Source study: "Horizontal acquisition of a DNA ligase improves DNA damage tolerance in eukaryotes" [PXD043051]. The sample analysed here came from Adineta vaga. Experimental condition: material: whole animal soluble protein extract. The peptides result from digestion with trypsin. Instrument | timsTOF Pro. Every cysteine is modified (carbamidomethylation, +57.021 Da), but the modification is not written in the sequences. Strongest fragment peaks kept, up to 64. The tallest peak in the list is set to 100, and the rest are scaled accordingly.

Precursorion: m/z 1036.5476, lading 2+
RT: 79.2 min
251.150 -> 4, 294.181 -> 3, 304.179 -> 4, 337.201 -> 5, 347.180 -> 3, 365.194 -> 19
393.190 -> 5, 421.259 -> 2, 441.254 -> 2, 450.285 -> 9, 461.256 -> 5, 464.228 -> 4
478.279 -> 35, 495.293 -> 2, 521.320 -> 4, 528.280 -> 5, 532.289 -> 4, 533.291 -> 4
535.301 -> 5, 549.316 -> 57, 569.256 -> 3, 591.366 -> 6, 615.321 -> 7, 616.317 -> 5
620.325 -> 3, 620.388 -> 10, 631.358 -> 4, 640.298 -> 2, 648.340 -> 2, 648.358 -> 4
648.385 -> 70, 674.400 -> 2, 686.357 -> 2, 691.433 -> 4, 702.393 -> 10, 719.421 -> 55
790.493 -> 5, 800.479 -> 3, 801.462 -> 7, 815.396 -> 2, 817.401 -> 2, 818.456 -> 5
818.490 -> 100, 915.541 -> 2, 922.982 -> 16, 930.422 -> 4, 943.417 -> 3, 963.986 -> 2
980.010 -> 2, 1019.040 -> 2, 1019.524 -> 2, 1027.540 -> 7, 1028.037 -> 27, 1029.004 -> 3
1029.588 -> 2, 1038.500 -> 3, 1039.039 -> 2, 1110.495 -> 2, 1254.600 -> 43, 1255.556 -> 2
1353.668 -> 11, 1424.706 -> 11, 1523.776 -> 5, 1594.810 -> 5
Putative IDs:
1. LNHLAVAVPNLDEASSFFK [99%]
Elemental formula: C95H146N24O28 | Calculated monoisotopic mass: 2071.0738 Da | Share of listed intensity explained: 88% | Observed mass: 2071.081 Da
Peaks accounted for:
251.150 -> 4 HL internal, 294.181 -> 3 y2, 304.179 -> 4 ?, 337.201 -> 5 a3, 347.180 -> 3 b3-H2O, 365.194 -> 19 b3
393.190 -> 5 ?, 421.259 -> 2 HLAV internal, 441.254 -> 2 y3, 450.285 -> 9 a4, 461.256 -> 5 b4-NH3, 464.228 -> 4 ?
478.279 -> 35 b4, 495.293 -> 2 ?, 521.320 -> 4 a5, 528.280 -> 5 y4, 532.289 -> 4 b5-NH3, 533.291 -> 4 ?
535.301 -> 5 ?, 549.316 -> 57 b5, 569.256 -> 3 PNLDE internal, 591.366 -> 6 ?, 615.321 -> 7 y5, 616.317 -> 5 ?
620.325 -> 3 ?, 620.388 -> 10 a6, 631.358 -> 4 b6-NH3, 640.298 -> 2 PNLDEA internal, 648.340 -> 2 ?, 648.358 -> 4 ?
648.385 -> 70 b6, 674.400 -> 2 ?, 686.357 -> 2 y6, 691.433 -> 4 ?, 702.393 -> 10 b7-NH3, 719.421 -> 55 b7
790.493 -> 5 a8, 800.479 -> 3 b8-H2O, 801.462 -> 7 b8-NH3, 815.396 -> 2 y7, 817.401 -> 2 ?, 818.456 -> 5 ?
818.490 -> 100 b8, 915.541 -> 2 b9, 922.982 -> 16 y17++, 930.422 -> 4 y8, 943.417 -> 3 ?, 963.986 -> 2 ?
980.010 -> 2 y18++, 1019.040 -> 2 ?, 1019.524 -> 2 ?, 1027.540 -> 7 precursor-H2O++, 1028.037 -> 27 precursor-NH3++, 1029.004 -> 3 ?
1029.588 -> 2 b10, 1038.500 -> 3 ?, 1039.039 -> 2 ?, 1110.495 -> 2 ?, 1254.600 -> 43 y11, 1255.556 -> 2 ?
1353.668 -> 11 y12, 1424.706 -> 11 y13, 1523.776 -> 5 y14, 1594.810 -> 5 y15